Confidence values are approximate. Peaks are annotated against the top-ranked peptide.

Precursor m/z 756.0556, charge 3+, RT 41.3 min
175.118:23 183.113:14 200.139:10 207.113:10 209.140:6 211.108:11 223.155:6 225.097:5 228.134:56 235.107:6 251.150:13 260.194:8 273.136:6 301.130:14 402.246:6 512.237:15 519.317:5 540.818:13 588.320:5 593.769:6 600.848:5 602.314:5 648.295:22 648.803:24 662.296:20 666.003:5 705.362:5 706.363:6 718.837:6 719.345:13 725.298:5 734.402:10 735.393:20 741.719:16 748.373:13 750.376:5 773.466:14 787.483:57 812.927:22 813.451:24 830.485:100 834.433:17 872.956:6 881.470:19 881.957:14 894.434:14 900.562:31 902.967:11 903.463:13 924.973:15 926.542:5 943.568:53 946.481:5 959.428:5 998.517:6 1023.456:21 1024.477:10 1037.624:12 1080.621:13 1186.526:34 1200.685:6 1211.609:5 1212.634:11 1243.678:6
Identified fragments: {"y_1": 175.118, "a_2": 200.139, "int. FS-CO": 207.113, "b_2-NH3": 211.108, "int. HL-CO": 223.155, "int. SH": 225.097, "b_2": 228.134, "int. FS": 235.107, "int. HL": 251.150, "int. YH-CO": 273.136, "int. YH": 301.130, "y_3": 402.246, "b_9²⁺": 512.237, "y_9²⁺": 540.818, "b_10²⁺": 593.769, "b_11²⁺": 662.296, "b_12²⁺": 718.837, "precursor-NH3³⁺": 750.376, "y_6": 773.466, "y_7-NH3": 813.451, "y_7": 830.485, "y_14²⁺": 834.433, "b_8": 894.434, "y_15²⁺": 902.967, "y_15²⁺+i": 903.463, "y_8-NH3": 926.542, "y_8": 943.568, "y_16²⁺": 946.481, "b_9": 1023.456, "y_9": 1080.621, "b_10": 1186.526, "y_10": 1243.678}
Sequence: LNFSHGTHEYHLGTVK[+43.0058]NIR (confidence 0.90)
Elemental formula: C100H152N32O29; Calculated monoisotopic mass: 2265.1403 Da; Mass error: +2.1 ppm; Share of listed intensity explained: 58%; Backbone bonds with an ion: 12 of 18; Source protein: Pyruvate kinase (DPMN_181123, A0A9D4I507); Protein positions: 130-148; Organism: Dreissena polymorpha; Order not shown by the fragments: L1-N2, G6-H8, T14-K16, N17-I18

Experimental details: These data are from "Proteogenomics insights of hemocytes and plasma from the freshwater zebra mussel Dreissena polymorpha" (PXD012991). organism=Dreissena polymorpha. Digestion enzyme: trypsin. Spectra were acquired on Q Exactive.